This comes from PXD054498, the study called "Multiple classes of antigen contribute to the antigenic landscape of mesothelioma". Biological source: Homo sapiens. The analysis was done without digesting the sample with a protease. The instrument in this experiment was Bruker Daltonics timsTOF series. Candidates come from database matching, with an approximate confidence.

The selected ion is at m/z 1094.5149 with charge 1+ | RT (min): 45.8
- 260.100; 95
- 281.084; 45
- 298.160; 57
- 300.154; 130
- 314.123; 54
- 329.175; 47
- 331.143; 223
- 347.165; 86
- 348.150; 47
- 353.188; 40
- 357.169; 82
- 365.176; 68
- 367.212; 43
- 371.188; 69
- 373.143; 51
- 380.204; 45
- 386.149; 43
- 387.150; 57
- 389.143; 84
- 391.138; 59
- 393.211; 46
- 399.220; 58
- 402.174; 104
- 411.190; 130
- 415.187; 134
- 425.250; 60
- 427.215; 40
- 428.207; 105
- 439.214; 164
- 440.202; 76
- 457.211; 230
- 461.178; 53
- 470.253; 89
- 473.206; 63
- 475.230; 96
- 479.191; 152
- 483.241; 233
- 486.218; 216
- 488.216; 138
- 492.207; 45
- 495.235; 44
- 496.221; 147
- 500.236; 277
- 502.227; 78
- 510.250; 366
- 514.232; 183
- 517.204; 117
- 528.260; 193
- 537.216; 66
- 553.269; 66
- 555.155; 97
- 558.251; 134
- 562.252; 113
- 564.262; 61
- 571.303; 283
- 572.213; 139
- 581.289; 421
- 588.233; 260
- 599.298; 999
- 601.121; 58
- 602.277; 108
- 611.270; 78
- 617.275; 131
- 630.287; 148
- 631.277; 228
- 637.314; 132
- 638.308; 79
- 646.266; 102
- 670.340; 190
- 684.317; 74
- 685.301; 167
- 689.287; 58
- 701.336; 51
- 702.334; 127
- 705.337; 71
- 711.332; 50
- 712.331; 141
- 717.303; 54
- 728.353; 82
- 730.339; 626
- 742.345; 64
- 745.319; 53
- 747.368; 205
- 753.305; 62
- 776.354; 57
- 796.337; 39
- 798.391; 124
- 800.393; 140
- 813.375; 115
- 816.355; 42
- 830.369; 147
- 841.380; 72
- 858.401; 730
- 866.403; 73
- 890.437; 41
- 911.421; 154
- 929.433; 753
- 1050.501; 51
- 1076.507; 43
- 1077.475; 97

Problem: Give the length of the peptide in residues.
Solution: Residue count: 10.

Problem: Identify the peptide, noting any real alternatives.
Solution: EVLDAAMQAF
Confidence: 0.99
Not ruled out: nothing close

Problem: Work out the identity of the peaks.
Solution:
599.298 b6
929.433 b9
858.401 b8
730.339 b7
581.289 b6-H2O
510.250 b5-H2O
571.303 a6
331.143 int. AMQ
528.260 b5
911.421 b9-H2O
496.221 y4
712.331 b7-H2O
300.154 int. LDA
702.334 a7
402.174 int. AAMQ
1077.475 parent-NH3
347.165 y3-H2O
389.143 int. DAAM
638.308 y6
866.403 y8
841.380 b8-NH3
371.188 int. LDAA
365.176 y3
753.305 y7
399.220 int. VLDA
1076.507 parent-H2O

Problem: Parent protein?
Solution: Protein-tyrosine sulfotransferase 2 (TPST2, O60704), residues 131 to 140.